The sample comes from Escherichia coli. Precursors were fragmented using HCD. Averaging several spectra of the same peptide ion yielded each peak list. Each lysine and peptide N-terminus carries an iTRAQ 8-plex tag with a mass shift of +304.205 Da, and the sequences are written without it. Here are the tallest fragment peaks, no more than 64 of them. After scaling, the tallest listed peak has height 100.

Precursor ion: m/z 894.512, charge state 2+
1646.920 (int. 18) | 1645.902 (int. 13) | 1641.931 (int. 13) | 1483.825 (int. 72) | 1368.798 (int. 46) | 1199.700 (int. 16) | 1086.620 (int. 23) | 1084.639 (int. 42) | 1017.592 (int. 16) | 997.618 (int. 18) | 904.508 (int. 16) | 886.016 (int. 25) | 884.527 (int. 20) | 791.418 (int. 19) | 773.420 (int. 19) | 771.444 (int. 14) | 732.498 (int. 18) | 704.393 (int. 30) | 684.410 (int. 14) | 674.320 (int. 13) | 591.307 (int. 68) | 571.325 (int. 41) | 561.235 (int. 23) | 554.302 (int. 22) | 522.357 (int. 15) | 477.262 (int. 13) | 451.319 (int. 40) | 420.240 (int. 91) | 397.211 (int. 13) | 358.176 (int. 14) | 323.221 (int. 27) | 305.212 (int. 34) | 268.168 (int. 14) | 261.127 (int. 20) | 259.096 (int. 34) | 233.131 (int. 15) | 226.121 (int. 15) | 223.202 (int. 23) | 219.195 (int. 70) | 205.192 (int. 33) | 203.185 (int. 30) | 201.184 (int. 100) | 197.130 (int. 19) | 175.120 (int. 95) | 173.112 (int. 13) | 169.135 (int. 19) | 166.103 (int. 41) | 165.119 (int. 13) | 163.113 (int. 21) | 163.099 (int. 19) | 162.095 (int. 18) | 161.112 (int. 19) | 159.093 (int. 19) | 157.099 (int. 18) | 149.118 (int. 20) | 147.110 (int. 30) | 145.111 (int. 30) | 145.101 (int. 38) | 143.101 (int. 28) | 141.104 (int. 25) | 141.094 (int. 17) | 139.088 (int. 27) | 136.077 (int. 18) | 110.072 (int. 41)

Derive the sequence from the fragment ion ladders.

In neutral form, the 2+ precursor at m/z 894.512 has a mass of 1787.009 Da.

Reading the y ions from the C-terminus, with water plus a proton (19.018) as the start:
y1 175.120: +156.102 = R
y(n) 571.325: +396.205 = an open gap
y(n) 684.410: +113.085 = L/I
y(n) 771.444: +87.034 = S
y(n) 884.527: +113.083 = L/I
y(n) 997.618: +113.091 = L/I
y(n) 1084.639: +87.021 = S
y(n) 1368.798: +284.159 = perhaps Q + R (order unknown)
Final y -> MH+: 419.22 = D with the terminal +304.21

b ladder, read from the N-terminal end, beginning with a proton (1.007):
b1 420.240: +419.233 = D with the terminal +304.21
b2 477.262: +57.022 = G
b3 591.307: +114.045 = N
b4 704.393: +113.086 = L/I
b5 791.418: +87.025 = S
b6 904.508: +113.090 = L/I
b7 1017.592: +113.084 = L/I

Partial sequence: DGNLSLLSL<396.205>R. L is written for L/I.

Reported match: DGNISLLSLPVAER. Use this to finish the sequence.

PVAE accounts for the 396.205 gap (calc. 396.201).
The whole peptide comes to 1787.010 Da, against 1787.009 measured.

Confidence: 99%
Fragment matches: 175.120 [y1+], 268.168 [int(PVA)], 305.212 [tag ion], 358.176 [y3-NH3+], 397.211 [int(PVAE)], 420.240 [b1+], 477.262 [b2+], 554.302 [y5-NH3+], 571.325 [y5+], 591.307 [b3+], 684.410 [y6+], 704.393 [b4+], 771.444 [y7+], 773.420 [b5-H2O+], 791.418 [b5+], 884.527 [y8+], 886.016 [precursor-NH3++], 904.508 [b6+], 997.618 [y9+], 1017.592 [b7+], 1084.639 [y10+], 1086.620 [b8-H2O+], 1199.700 [b9-H2O+], 1368.798 [y13+]